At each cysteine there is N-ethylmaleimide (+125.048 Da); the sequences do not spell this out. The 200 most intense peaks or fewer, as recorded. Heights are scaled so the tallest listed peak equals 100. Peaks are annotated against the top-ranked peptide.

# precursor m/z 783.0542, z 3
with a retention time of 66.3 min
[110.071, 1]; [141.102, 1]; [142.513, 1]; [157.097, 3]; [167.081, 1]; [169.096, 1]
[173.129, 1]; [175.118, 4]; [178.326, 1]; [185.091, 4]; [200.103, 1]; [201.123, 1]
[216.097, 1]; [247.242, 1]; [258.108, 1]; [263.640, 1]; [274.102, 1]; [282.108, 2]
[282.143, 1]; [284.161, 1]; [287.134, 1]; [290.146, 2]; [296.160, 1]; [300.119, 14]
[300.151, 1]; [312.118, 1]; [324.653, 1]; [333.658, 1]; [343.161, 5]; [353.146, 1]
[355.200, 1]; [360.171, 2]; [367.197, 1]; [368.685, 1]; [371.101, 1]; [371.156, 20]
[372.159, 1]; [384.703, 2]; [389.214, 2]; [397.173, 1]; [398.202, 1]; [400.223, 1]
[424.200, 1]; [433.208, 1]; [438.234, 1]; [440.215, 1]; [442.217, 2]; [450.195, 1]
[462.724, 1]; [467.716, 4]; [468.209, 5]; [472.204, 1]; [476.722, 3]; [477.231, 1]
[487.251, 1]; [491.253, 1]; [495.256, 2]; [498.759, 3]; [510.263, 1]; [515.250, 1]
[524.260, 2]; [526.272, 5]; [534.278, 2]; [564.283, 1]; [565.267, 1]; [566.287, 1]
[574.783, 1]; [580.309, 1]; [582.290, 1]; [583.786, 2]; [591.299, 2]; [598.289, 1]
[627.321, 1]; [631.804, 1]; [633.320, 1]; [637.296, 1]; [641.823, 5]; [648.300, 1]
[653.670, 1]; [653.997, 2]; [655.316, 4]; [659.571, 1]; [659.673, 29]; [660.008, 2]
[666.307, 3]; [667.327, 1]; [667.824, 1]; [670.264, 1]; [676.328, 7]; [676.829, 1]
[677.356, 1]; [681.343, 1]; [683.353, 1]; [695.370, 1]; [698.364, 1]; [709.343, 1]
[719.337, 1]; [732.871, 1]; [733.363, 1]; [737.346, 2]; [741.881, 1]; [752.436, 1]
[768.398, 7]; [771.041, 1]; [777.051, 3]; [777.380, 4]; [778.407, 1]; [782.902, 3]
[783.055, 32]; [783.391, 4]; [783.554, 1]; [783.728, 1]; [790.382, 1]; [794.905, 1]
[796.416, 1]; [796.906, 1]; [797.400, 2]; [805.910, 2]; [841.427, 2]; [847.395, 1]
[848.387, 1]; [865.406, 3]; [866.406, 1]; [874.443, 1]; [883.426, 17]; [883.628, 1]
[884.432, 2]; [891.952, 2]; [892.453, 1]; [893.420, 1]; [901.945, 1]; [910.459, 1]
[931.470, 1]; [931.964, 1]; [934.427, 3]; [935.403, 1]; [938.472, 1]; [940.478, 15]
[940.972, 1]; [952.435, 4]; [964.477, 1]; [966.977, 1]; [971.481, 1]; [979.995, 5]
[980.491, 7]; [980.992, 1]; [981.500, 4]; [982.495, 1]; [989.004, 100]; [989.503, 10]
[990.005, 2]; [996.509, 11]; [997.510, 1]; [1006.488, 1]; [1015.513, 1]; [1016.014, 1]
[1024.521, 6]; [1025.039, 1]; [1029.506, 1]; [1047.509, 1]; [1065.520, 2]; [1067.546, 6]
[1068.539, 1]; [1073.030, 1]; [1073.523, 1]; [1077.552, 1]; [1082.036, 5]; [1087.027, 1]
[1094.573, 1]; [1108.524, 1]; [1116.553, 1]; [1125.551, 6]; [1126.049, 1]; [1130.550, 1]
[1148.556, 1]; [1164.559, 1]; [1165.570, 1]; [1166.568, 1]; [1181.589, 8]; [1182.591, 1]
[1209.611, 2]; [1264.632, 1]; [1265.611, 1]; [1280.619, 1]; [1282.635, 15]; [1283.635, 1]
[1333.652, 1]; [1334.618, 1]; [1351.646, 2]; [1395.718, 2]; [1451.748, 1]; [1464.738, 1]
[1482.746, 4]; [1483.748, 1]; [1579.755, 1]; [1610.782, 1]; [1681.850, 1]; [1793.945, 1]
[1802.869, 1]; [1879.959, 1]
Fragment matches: 110.07 Imm-H | 141.10 AP-CO internal | 157.10 a2 | 167.08 b2-H2O | 169.10 AP internal | 173.13 SI-CO internal | 175.12 y1 | 185.09 b2 | 200.10 AQ internal | 201.12 SI internal | 216.10 QS internal | 263.64 y4²⁺ | 274.10 SDA internal | 282.11 b3-H2O | 287.13 AQS internal | 290.15 y2 | 296.16 PPT internal | 300.12 b3 | 343.16 a4 | 353.15 b4-H2O | 367.20 APPT internal | 371.16 b4 | 372.16 b4 iso1 | 384.70 y6²⁺ | 389.21 y3 | 398.20 PTAQ internal | 433.21 y7-H2O²⁺ | 440.22 a5 | 442.22 y7²⁺ | 450.20 b5-H2O | 468.21 b5 | 495.26 PPTAQ internal | 498.76 y8²⁺ | 526.27 y4 | 534.28 y9²⁺ | 565.27 b6 | 582.29 y10-H2O²⁺ | 591.30 y10²⁺ | 641.82 y11²⁺ | 648.30 b7-H2O | 655.32 y5 | 666.31 b7 | 683.35 y19³⁺ | 698.36 y12²⁺ | 719.34 b8-H2O | 732.87 y13-H2O²⁺ | 733.36 y13-NH3²⁺ | 737.35 b8 | 741.88 y13²⁺ | 768.40 y6 | 777.05 prec-H2O³⁺ | 777.38 prec-H2O³⁺ iso1 | 783.06 prec³⁺ | 783.39 prec³⁺ iso1 | 783.73 prec³⁺ iso2 | 796.91 y14-H2O²⁺ | 797.40 y14-NH3²⁺ | 805.91 y14²⁺ | 841.43 y15²⁺ | 847.40 b9-H2O | 865.41 b9 | 866.41 b9 iso1 | 883.43 y7 | 884.43 y7 iso1 | 891.95 y16²⁺ | 892.45 y16²⁺ iso1 | 931.47 y17-H2O²⁺ | 931.96 y17-H2O²⁺ iso1 | 934.43 b10-H2O | 935.40 b10-NH3 | 940.48 y17²⁺ | 940.97 y17²⁺ iso1 | 952.44 b10 | 980.00 y18-H2O²⁺ | 980.49 y18-NH3²⁺ | 980.99 y18-NH3²⁺ iso1 | 989.00 y18²⁺ | 989.50 y18²⁺ iso1 | 990.01 y18²⁺ iso2 | 996.51 y8 | 997.51 y8 iso1 | 1015.51 y19-H2O²⁺ | 1016.01 y19-H2O²⁺ iso1 | 1024.52 y19²⁺ | 1029.51 b20²⁺ | 1047.51 b11-H2O | 1065.52 b11 | 1067.55 y9 | 1073.03 y20-H2O²⁺ | 1073.52 y20-H2O²⁺ iso1 | 1082.04 y20²⁺ | 1087.03 b21²⁺ | 1116.55 y21-H2O²⁺ | 1125.55 y21²⁺ | 1126.05 y21²⁺ iso1 | 1148.56 b12-H2O | 1164.56 y10-NH3 | 1165.57 y10-NH3 iso1 | 1166.57 b12 | 1181.59 y10 | 1182.59 y10 iso1 | 1264.63 y11-H2O | 1265.61 y11-NH3 | 1280.62 b13 | 1282.64 y11 | 1283.64 y11 iso1 | 1334.62 b14-NH3 | 1351.65 b14 | 1395.72 y12 | 1464.74 b15 | 1482.75 y13 | 1483.75 y13 iso1 | 1579.76 b16 | 1681.85 y15 | 1879.96 y17
Leading candidate: PSDAPPTAQSITNAIDLEHVDR, 99%
Share of listed intensity explained: 80%
Bonds covered: 21 of 21
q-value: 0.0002
Taxon: Rhodotorula toruloides
Measured neutral mass: 2346.141 Da

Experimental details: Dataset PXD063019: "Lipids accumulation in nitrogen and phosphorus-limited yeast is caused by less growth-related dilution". Species listed for the study: Yarrowia lipolytica and Rhodotorula toruloides. The sample: strain: IFO0880; material: cells; method: label-free data-dependent acquisition, Orbitrap Fusion Lumos. Enzymatic digestion was performed using trypsin. Spectra were acquired by HCD fragmentation.